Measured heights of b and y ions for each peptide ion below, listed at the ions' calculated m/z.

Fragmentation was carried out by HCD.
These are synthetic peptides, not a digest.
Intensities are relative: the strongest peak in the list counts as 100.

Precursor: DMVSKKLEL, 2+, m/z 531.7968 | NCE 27
132.102(16) "y1+"
247.075(95) "b2+"
261.145(5) "y2+"
346.143(19) "b3+"
359.229(5) "y6++"
408.763(57) "y7++"
433.175(5) "b4+"
466.250(24) "b8++"
474.283(38) "y8++"
502.324(14) "y4+"
630.419(14) "y5+"
689.365(5) "b6+"
717.451(100) "y6+"
802.449(14) "b7+"
816.519(59) "y7+"
931.492(8) "b8+"

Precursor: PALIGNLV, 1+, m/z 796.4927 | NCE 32
169.097(29) "b2+"
231.170(5) "y2+"
282.181(100) "b3+"
395.265(29) "b4+"
452.287(15) "b5+"
515.319(10) "y5+"
566.330(19) "b6+"
679.414(17) "b7+"

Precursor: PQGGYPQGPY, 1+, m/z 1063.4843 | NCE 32
226.119(67) "b2+"
279.134(17) "y2+"
283.140(30) "b3+"
336.155(29) "y3+"
340.162(13) "b4+"
464.214(5) "y4+"
503.225(25) "b5+"
561.267(100) "y5+"
600.278(5) "b6+"
724.330(10) "y6+"
728.336(8) "b7+"
785.358(5) "b8+"
882.410(5) "b9+"

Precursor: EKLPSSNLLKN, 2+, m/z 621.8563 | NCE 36
133.061(5) "y1+"
258.145(37) "b2+"
261.156(30) "y2+"
371.229(100) "b3+"
374.240(9) "y3+"
436.745(10) "y8++"
487.324(4) "y4+"
601.367(3) "y5+"
688.399(8) "y6+"
756.389(4) "b7+"
775.431(11) "y7+"
869.473(5) "b8+"
872.484(90) "y8+"
982.557(2) "b9+"
985.568(17) "y9+"

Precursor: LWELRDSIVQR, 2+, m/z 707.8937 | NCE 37
175.119(100) "y1+"
300.171(44) "b2+"
303.178(12) "y2+"
402.246(12) "y3+"
429.213(20) "b3+"
493.791(65) "y8++"
515.330(8) "y4+"
542.297(3) "b4+"
558.312(10) "y9++"
602.362(53) "y5+"
651.352(10) "y10++"
698.398(9) "b5+"
717.389(37) "y6+"
813.425(27) "b6+"
873.490(4) "y7+"
900.457(24) "b7+"
1013.541(27) "b8+"
1112.610(23) "b9+"
1240.668(12) "b10+"